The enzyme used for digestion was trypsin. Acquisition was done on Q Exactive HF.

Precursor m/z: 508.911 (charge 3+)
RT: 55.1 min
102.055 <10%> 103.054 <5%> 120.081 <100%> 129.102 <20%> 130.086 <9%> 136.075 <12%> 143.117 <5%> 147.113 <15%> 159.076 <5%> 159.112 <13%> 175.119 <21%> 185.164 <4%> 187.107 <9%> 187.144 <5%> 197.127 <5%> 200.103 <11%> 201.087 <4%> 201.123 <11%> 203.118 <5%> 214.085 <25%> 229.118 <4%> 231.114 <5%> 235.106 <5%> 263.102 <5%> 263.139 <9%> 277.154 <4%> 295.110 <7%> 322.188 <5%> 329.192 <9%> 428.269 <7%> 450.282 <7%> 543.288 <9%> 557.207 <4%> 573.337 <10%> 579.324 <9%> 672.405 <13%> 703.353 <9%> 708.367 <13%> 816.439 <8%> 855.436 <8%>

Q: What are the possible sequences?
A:
1. FM(ox)FDLFQ(deam)Q(deam)FRK (0.99)

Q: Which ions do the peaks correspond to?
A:
- F immonium, 120.081
- y1-H2O, 129.102
- y1, 147.113
- y5, 708.367
- y1-NH3, 130.086
- y4, 579.324
- y6, 855.436
- b2, 295.110
- y3, 450.282
- b2-CH4SO, 231.114
- b4, 557.207

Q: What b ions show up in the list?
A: b2 and b4.